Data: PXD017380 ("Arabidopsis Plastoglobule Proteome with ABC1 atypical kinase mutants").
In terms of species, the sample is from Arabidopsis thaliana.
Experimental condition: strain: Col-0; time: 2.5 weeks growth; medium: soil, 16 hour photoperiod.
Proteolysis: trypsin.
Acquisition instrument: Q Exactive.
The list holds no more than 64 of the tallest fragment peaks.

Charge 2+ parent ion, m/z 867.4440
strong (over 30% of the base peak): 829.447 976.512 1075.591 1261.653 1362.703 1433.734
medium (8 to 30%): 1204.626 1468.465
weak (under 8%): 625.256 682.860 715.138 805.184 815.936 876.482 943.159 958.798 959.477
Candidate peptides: {"NSVATGEVFPLESEVR": "90%"}
Calculated mass: 1732.8632 Da
Precursor mass error: +5.9 ppm
Explained intensity: 91%
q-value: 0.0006
Neutral mass: 1732.873 Da
Order not fixed by the main ion series: N1-V3, P10-R16
Identified fragments: 829.447 = y7, 959.477 = y8-17, 976.512 = y8, 1075.591 = y9, 1204.626 = y10, 1261.653 = y11, 1362.703 = y12, 1433.734 = y13